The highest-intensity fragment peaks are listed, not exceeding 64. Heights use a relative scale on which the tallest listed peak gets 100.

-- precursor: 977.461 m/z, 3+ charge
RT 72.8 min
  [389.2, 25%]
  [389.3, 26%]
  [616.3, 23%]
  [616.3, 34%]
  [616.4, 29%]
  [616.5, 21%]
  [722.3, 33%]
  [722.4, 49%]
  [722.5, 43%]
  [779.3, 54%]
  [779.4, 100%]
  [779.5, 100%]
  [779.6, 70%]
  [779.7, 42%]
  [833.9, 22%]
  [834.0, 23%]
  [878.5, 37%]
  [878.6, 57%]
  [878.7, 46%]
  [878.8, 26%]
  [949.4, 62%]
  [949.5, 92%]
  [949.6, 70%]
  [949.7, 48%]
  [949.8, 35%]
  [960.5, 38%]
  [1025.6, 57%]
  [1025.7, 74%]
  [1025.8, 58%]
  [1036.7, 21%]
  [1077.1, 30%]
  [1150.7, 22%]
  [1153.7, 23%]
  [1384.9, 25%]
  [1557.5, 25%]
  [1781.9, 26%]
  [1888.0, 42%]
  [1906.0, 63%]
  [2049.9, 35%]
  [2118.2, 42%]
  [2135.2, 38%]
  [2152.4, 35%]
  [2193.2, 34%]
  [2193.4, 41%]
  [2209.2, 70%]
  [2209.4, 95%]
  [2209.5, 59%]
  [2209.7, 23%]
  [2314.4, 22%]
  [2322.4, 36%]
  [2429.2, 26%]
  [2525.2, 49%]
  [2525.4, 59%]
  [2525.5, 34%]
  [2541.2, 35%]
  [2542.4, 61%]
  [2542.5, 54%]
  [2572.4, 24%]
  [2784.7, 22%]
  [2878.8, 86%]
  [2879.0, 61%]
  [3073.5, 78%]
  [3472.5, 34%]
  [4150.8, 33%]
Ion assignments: y3 +NQK 389.3 | y5 +NI 616.3 | y6 +Y 779.4 | y7 +V 878.6 | y8 +F 1025.7 | y9 +Q 1153.7 | y14(2+) 834.0 | y19 2209.4 | y20 +I 2322.4 | y22 +SY 2572.4 | b6 722.4 | b8 +NL 949.5 | b9 +S 1036.7 | b10 +N 1150.7 | b17 1906.0 | b19 +FV 2152.4 | b21 +YN 2429.2 | b22 +I 2542.4
Likeliest peptide: KDDSYINLSNNGNNNNQFVYNINQK
Estimated probability: 0.99
Molecular formula: C124H188N38O45 | Explained intensity: 30% | Bonds covered: 14 of 24 | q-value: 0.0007 | From protein: Lipoprotein (TS59_1051, A0AAE2JTU3) | Observed mass: 2929.361 Da | Stretches of unproven order: K1-D3, S4-Y5, N7-L8, G12-N16, N23-K25

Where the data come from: The study's record names Mycoplasmoides genitalium G37 and Mycoplasma mycoides subsp. capri str. GM12. Peptides were produced with trypsin as the protease. Recorded on LTQ Orbitrap Velos Pro. Fragment tolerance: 0.5 m/z.